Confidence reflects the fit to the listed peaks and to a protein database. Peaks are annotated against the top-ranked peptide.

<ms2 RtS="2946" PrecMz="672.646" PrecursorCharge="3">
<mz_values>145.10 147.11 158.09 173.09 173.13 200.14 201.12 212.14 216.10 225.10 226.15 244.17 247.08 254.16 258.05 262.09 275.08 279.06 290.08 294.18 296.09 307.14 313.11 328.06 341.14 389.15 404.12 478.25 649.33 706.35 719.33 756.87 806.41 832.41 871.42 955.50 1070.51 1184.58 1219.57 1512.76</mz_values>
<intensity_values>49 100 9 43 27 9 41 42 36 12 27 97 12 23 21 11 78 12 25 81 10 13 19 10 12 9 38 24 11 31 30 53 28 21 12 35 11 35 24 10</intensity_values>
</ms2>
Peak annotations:
- y1, 147.11
- internal VT-28, 173.13
- internal VT, 201.12
- internal TN, 216.10
- a2, 247.08
- b2-17, 258.05
- internal C[+57.0215]E-28, 262.09
- b2, 275.08
- internal C[+57.0215]E, 290.08
- y2, 294.18
- internal C[+57.0215]EV, 389.15
- b3, 404.12
- y7^2, 478.25
- y10^2, 649.33
- y11^2, 706.35
- y12^2, 756.87
- y13^2, 806.41
- y7, 955.50
- y8, 1070.51
- y9, 1184.58
- y12, 1512.76
Best hit: NC[+57.0215]EVTNLNDYRENVFK via the M+1 peak
Reliability: good, 90%
Mods: carbamidomethylation on C2; Matched intensity: 60%; Cleavages seen: 10 of 15; Protein: Acidic leucine-rich nuclear phosphoprotein 32 family member A (ANP32A, P39687); Residues: 122-137; Neutral mass: 2014.916 Da (M+1 peak); Stretches of unproven order: N1-C2, Y10-V14

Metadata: The sample under study is from Homo sapiens. Tandem mass spectra were obtained by HCD.